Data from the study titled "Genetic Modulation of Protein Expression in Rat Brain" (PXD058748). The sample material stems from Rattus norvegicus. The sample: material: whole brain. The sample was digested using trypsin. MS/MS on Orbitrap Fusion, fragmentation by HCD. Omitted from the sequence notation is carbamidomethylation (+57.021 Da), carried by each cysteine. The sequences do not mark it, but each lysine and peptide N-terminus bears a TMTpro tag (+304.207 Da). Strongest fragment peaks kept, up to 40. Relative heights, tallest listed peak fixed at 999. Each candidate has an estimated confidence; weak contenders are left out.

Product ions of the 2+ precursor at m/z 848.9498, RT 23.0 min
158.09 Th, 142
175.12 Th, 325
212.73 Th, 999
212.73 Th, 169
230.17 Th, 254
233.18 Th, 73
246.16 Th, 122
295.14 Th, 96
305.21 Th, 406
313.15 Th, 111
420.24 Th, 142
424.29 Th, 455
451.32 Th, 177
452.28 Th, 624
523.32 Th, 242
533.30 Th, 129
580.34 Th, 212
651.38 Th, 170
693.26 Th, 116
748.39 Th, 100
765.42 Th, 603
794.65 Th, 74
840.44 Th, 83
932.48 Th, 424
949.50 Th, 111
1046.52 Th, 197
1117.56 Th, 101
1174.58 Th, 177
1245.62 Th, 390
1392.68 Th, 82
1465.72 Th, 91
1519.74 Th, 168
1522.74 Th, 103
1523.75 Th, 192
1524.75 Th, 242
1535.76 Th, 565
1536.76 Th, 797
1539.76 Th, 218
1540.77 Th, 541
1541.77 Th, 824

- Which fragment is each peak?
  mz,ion
158.09,y1-NH3
175.12,y1
246.16,y2
295.14,PSQ-H2O internal
305.21,intact tag
313.15,PSQ internal
424.29,a1
452.28,b1
523.32,b2
533.30,y5
580.34,b3
651.38,b4
748.39,y7
765.42,b5
840.44,prec-NH3^2+
932.48,y9
949.50,b7
1046.52,y10
1117.56,y11
1174.58,y12
1245.62,y13

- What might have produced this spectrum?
  FAGANPSQSSTVAR
Reliability: 99%

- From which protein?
  Interleukin-1 receptor-associated kinase 1 (Irak1, A0A0G2JYX9), residues 368 to 381.

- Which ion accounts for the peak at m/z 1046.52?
  m/z 1046.52: y10, the last 10 residues (NPSQSSTVAR), charge 1+.

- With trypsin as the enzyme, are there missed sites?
  Count: 0.

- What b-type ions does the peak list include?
  b1, b2, b3, b4, b5 and b7.